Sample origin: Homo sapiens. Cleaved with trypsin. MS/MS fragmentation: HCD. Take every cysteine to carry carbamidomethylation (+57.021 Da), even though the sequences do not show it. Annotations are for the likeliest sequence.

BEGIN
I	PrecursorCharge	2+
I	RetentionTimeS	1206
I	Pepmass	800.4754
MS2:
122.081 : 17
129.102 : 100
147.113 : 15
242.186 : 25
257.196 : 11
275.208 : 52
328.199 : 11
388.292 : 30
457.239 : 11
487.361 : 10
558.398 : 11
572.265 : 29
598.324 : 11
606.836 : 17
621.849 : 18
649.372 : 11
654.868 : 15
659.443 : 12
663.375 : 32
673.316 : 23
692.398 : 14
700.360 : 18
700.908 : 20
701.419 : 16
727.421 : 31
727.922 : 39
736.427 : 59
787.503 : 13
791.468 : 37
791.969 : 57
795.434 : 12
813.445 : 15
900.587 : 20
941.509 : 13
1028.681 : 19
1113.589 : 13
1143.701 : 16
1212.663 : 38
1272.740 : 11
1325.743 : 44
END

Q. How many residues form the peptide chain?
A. A total of 14 residues.

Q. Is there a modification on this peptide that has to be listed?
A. The answer is no.

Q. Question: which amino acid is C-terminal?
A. Lysine, written K.

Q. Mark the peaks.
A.
* 147.113 = y1+
* 275.208 = y2+
* 388.292 = y3+
* 487.361 = y4+
* 558.398 = y5+
* 659.443 = y6+
* 787.503 = y7+
* 900.587 = y8+
* 1028.681 = y9+
* 1143.701 = y10+
* 1272.740 = y11+
* 700.908 = y12++
* 736.427 = y13++
* 328.199 = b3+
* 457.239 = b4+
* 572.265 = b5+
* 700.360 = b6+
* 813.445 = b7+
* 941.509 = b8+
* 1113.589 = b10+
* 1212.663 = b11+
* 606.836 = b11++
* 1325.743 = b12+
* 663.375 = b12++
* 727.421 = b13++
* 129.102 = y1-H2O+
* 257.196 = y2-H2O+
* 692.398 = y12-NH3++
* 727.922 = y13-NH3++
* 795.434 = b7-H2O+
* 598.324 = b11-NH3++
* 654.868 = b12-NH3++
* 791.468 = precursor-H2O++
* 791.969 = precursor-NH3++
* 242.186 = internal KL

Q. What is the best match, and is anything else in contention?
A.
#1 KAQEDKLQTAVLKK (0.99)

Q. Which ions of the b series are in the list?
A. b3, b4, b5, b6, b7, b8, b10, b11, b12 and b13.

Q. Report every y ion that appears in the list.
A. y1, y2, y3, y4, y5, y6, y7, y8, y9, y10, y11, y12 and y13.